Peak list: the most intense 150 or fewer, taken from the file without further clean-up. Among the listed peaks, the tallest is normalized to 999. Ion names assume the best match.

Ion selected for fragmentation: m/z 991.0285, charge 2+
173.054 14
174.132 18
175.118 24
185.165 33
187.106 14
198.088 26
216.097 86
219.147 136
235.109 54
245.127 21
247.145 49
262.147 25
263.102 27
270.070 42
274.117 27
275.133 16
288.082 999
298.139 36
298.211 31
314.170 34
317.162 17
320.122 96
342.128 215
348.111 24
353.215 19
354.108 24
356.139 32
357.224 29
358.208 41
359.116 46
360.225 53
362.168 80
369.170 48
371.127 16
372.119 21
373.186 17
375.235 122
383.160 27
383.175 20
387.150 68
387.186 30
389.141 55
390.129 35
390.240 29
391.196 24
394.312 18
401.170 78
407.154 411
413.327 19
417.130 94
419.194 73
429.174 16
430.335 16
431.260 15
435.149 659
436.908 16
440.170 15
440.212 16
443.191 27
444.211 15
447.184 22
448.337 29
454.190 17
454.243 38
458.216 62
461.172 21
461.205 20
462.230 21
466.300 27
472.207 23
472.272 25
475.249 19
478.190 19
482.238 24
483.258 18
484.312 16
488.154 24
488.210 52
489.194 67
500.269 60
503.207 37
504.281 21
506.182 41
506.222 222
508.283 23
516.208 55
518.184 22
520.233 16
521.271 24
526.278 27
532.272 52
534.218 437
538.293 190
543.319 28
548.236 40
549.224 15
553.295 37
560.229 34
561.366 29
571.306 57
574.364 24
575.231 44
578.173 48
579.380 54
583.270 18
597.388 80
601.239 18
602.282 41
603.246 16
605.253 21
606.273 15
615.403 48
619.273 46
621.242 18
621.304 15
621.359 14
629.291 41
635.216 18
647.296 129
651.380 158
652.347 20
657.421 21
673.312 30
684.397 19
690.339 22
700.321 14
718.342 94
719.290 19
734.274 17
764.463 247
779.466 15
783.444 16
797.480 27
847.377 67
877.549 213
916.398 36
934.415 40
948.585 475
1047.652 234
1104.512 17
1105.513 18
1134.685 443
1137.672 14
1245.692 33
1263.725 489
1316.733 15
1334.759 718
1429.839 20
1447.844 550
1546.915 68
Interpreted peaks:
175.118,y1
262.147,y2
375.235,y3
538.293,y4
651.380,y5
764.463,y6
877.549,y7
948.585,y8
1047.652,y9
1134.685,y10
1263.725,y11
1334.759,y12
1447.844,y13
1546.915,y14
173.054,b2
288.082,b3
435.149,b4
534.218,b5
647.296,b6
718.342,b7
847.377,b8
934.415,b9
1104.512,b11
357.224,y3-H2O
358.208,y3-NH3
521.271,y4-NH3
1429.839,y13-H2O
270.070,b3-H2O
516.208,b5-H2O
629.291,b6-H2O
700.321,b7-H2O
916.398,b9-H2O
407.154,a4
506.222,a5
690.339,a7
187.106,int SV
219.147,int FV-CO
235.109,int DF-CO
247.145,int FV
263.102,int DF
298.211,int AIL
314.170,int LAE
320.122,int GDF
360.225,int FVL
362.168,int DFV
387.186,int AESV
390.240,int LLY
419.194,int GDFV
1105.513,b11 M+1
Match: DGDFVLAESVAILLYLSR [almost certain]
Modified residues: none
Formula: C91H145N21O28
Precursor error: -7.2 ppm
Neutral mass: 1980.042 Da
Order taken from the database: D1-G2

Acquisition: Species of origin: Rattus norvegicus. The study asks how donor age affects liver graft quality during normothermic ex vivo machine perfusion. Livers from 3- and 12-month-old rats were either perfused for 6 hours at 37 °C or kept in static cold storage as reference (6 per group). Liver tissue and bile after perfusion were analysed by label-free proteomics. Recorded for this sample: strain: Sprague-Dawley; material: liver tissue. Digest: trypsin. Data acquired on impact II.